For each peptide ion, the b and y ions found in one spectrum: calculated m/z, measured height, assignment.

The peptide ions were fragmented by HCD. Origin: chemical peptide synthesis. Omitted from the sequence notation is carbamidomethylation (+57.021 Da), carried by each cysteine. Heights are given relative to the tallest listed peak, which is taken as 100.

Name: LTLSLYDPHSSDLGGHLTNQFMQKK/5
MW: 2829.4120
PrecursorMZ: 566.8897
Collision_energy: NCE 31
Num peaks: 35
147.113 30 y1
215.139 55 b2
275.208 11 y2
341.191 4 y5^2
403.266 4 y3
415.255 4 b4
425.561 5 y10^3
501.270 10 y13^3
512.766 3 y8^2
534.307 16 y4
569.308 10 y9^2
597.633 7 y16^3
637.837 7 y10^2
643.320 36 y17^3
666.348 7 y11^2
675.671 100 y18^3
681.375 13 y5
691.403 4 b6
694.859 10 y12^2
714.013 6 y19^3
751.401 19 y13^2
768.367 28 y20^3
806.062 10 y21^3
808.914 6 y14^2
809.434 7 y6
835.073 21 y22^3
852.430 10 y15^2
895.946 21 y16^2
906.450 4 y24^3
923.477 6 y7
964.476 9 y17^2
1013.002 20 y18^2
1024.524 13 y8
1070.516 4 y19^2
1137.609 6 y9

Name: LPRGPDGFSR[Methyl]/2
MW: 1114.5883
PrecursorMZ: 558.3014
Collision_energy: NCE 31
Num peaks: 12
189.135 34 y1
211.144 4 b2
367.245 19 b3
453.233 40 y8^2
480.257 100 y4
501.759 20 y9^2
636.346 99 b6
692.336 12 y6
693.368 4 b7
749.358 46 y7
840.436 20 b8
927.468 19 b9

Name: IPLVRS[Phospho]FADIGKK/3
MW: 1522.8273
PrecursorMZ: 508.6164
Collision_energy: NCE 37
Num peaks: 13
147.113 83 y1
211.144 43 b2
275.208 26 y2
332.229 52 y3
445.313 100 y4
540.268 4 b9^2
551.276 5 y9^2
560.340 22 y5
600.810 30 y10^2
631.377 11 y6
705.879 23 y12^2
778.446 12 y7
1079.529 10 b9

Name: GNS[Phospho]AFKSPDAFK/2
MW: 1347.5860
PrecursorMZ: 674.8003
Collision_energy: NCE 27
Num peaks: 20
147.113 60 y1
172.072 13 b2
294.181 37 y2
339.070 12 b3
365.218 55 y3
410.107 6 b4
480.245 7 y4
505.769 20 y9^2
557.176 7 b5
577.298 50 y5
589.268 14 y10^2
664.330 100 y6
685.271 10 b6
772.303 10 b7
792.425 69 y7
939.493 50 y8
984.382 23 b9
1010.531 47 y9
1055.419 13 b10
1202.488 17 b11

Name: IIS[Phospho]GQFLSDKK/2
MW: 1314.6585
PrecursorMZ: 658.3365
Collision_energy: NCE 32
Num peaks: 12
147.113 52 y1
227.175 43 b2
275.208 100 y2
390.235 15 y3
394.174 17 b3
477.267 52 y4
545.252 10 y9^2
590.351 45 y5
737.419 71 y6
865.478 14 y7
922.499 47 y8
1089.498 43 y9

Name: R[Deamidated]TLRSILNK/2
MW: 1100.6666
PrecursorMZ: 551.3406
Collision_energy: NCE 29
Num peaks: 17
147.113 51 y1
259.140 3 b2
261.156 81 y2
364.724 6 b6^2
374.240 21 y3
421.266 6 b7^2
472.798 44 y8^2
478.288 6 b8^2
487.324 2 y4
528.325 7 b4
574.356 4 y5
615.357 7 b5
728.441 38 b6
841.525 100 b7
843.541 9 y7
944.589 17 y8
955.568 66 b8

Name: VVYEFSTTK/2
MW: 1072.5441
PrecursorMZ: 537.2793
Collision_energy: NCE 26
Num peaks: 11
199.144 25 b2
248.160 1 y2
349.208 2 y3
362.207 2 b3
436.240 4 y4
438.211 7 y7^2
487.745 1 y8^2
583.309 13 y5
712.351 14 y6
875.415 100 y7
974.483 10 y8

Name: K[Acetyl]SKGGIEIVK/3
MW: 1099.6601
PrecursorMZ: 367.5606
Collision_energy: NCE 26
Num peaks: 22
147.113 91 y1
180.136 2 y3^2
246.181 65 y2
250.645 8 b5^2
258.145 10 b2
301.200 5 y5^2
307.187 2 b6^2
358.221 2 y7^2
359.265 43 y3
371.708 25 b7^2
386.240 3 b3
422.269 10 y8^2
443.261 9 b4
465.785 45 y9^2
488.308 100 y4
500.283 80 b5
601.392 6 y5
613.367 46 b6
658.413 3 y6
715.435 38 y7
742.409 51 b7
855.493 17 b8

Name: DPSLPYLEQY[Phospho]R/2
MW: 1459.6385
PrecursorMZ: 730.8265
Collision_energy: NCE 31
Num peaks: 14
175.119 2 y1
213.087 5 b2
300.119 21 b3
413.203 4 b4
418.149 1 y2
524.729 21 y7^2
546.207 3 y3
581.271 2 y8^2
675.250 4 y4
788.334 8 y5
951.397 7 y6
1048.450 100 y7
1161.534 4 y8
1248.566 3 y9

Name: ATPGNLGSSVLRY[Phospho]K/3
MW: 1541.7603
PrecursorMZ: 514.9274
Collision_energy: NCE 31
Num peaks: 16
147.113 7 y1
173.092 20 b2
423.218 3 y6^2
466.734 2 y7^2
495.244 31 y8^2
546.244 5 y3
551.786 15 y9^2
608.808 20 y10^2
637.319 68 y11^2
659.328 8 y4
685.845 100 y12^2
758.396 2 y5
845.428 7 y6
932.460 10 y7
989.482 24 y8
1102.566 2 y9

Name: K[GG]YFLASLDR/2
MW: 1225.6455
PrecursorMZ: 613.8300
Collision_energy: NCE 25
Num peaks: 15
175.119 8 y1
290.146 4 y2
403.230 6 y3
406.208 34 b2
490.262 22 y4
553.277 24 b3
561.299 37 y5
666.361 18 b4
674.383 41 y6
737.398 13 b5
821.452 100 y7
824.430 3 b6
937.514 3 b7
984.515 18 y8
1052.541 4 b8